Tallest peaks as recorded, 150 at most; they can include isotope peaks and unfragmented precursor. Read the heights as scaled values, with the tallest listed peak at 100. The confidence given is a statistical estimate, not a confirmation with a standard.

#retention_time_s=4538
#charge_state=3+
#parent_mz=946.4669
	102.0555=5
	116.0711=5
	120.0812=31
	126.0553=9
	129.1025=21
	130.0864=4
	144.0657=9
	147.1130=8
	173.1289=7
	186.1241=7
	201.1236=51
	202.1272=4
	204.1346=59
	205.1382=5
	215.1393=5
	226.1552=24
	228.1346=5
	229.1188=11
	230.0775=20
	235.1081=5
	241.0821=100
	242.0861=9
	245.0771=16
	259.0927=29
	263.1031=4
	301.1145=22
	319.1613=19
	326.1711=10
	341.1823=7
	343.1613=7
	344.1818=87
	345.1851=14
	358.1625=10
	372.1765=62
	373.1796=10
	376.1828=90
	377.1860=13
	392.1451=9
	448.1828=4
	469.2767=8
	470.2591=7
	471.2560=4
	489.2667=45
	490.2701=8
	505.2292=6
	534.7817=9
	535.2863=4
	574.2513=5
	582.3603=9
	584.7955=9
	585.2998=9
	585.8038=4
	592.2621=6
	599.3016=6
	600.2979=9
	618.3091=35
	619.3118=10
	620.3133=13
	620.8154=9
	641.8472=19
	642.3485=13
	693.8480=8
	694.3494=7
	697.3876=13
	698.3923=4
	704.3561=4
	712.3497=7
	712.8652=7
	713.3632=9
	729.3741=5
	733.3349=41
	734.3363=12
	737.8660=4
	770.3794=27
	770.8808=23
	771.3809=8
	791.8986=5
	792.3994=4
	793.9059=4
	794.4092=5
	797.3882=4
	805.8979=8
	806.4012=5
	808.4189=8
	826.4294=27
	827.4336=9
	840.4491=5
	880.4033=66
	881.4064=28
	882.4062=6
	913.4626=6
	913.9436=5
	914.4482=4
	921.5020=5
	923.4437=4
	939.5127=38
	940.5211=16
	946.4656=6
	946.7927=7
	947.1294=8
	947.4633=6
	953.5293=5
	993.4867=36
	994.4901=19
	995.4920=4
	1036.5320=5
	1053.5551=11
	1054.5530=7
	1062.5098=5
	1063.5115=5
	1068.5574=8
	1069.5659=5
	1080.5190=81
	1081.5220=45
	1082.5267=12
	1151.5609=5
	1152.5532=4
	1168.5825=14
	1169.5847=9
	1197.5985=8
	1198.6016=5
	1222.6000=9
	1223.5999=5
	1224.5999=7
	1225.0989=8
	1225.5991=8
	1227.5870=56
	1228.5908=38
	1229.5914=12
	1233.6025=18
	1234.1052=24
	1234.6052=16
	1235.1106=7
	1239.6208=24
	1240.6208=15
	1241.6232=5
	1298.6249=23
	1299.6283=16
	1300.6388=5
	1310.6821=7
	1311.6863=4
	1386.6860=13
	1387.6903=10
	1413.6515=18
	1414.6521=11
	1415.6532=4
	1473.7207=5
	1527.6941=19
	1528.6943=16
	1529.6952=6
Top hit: (ac)-TDIPKDKLDEINDAFSLFDEIGDGK
Probability: 0.99
Molecular formula: C125H193N29O46
Error: +4.7 ppm
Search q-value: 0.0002
From protein: Myosin-2 essential light chain-like (LOC116306524, A0A6P8J4P7)
Protein positions: 2-26
Precursor neutral mass: 2836.379 Da
Order taken from the database: P4-D6
Peak labels: immonium E at 102.06; a1 at 116.07; immonium F at 120.08; y1-H2O at 129.10; y1-NH3 at 130.09; b1 at 144.07; y1 at 147.11; internal SL-CO at 173.13; y2-H2O at 186.12; internal SL at 201.12; internal SL isotope at 202.13; y2 at 204.13; y2 isotope at 205.14; internal PK at 226.16; internal IN at 228.13; internal DI at 229.12; internal ND at 230.08; internal FS at 235.11; b2-H2O at 241.08; b2-H2O isotope at 242.09; internal DE at 245.08; b2 at 259.09; internal FD at 263.10; internal NDA at 301.11; y3 at 319.16; internal DIP at 326.17; internal PKD at 341.18; internal IND at 343.16; a3 at 344.18; a3 isotope at 345.19; y7-H2O++ at 358.16; b3 at 372.18; b3 isotope at 373.18; y4 at 376.18; y4 isotope at 377.19; internal FDE at 392.15; internal NDAF at 448.18; internal PKDK at 469.28; y5-H2O at 471.26; y5 at 489.27; y5 isotope at 490.27; internal LFDE at 505.23; b9++ at 534.78; b9++ isotope at 535.29; internal PKDKL at 582.36; b10++ at 599.30; y6-H2O at 600.30; y6 at 618.31; y6 isotope at 619.31; internal PKDKLD at 697.39; internal PKDKLD isotope at 698.39; b12-NH3++ at 704.36; b6 at 712.35; b12++ at 712.87; b12++ isotope at 713.36; y7 at 733.33; y7 isotope at 734.34; b13++ at 770.38; b13++ isotope at 770.88; b13++ 2nd isotope at 771.38; b14-NH3++ at 797.39; b14++ at 805.90; b14++ isotope at 806.40; b7 at 840.45; y8 at 880.40; y8 isotope at 881.41; y8 2nd isotope at 882.41; b16-H2O++ at 913.94; b16-H2O++ isotope at 914.45; precursor+++ at 946.47; precursor+++ isotope at 946.79; precursor+++ 2nd isotope at 947.13; precursor+++ 3rd isotope at 947.46; b8 at 953.53; y9 at 993.49; y9 isotope at 994.49; y9 2nd isotope at 995.49; y10-H2O at 1062.51; y10-H2O isotope at 1063.51; b9 at 1068.56; b9 isotope at 1069.57; y10 at 1080.52; y10 isotope at 1081.52; y10 2nd isotope at 1082.53; b10 at 1197.60; b10 isotope at 1198.60; b21-H2O++ at 1222.60; y22-H2O++ at 1224.60; y22-H2O++ isotope at 1225.10; y22-H2O++ 2nd isotope at 1225.60; y11 at 1227.59; y11 isotope at 1228.59; y11 2nd isotope at 1229.59; y22++ at 1233.60; y22++ isotope at 1234.11; y22++ 2nd isotope at 1234.61; y22++ 3rd isotope at 1235.11; y12 at 1298.62; y12 isotope at 1299.63; y12 2nd isotope at 1300.64; b11 at 1310.68; b11 isotope at 1311.69; y13 at 1413.65; y13 isotope at 1414.65; y13 2nd isotope at 1415.65; y14 at 1527.69; y14 isotope at 1528.69; y14 2nd isotope at 1529.70

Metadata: Sample: Actinia fragacea. The sample: extract: SDT buffer protein extract, trypsin digest. The digest was prepared with trypsin. Fragmentation: HCD; instrument: Q Exactive HF.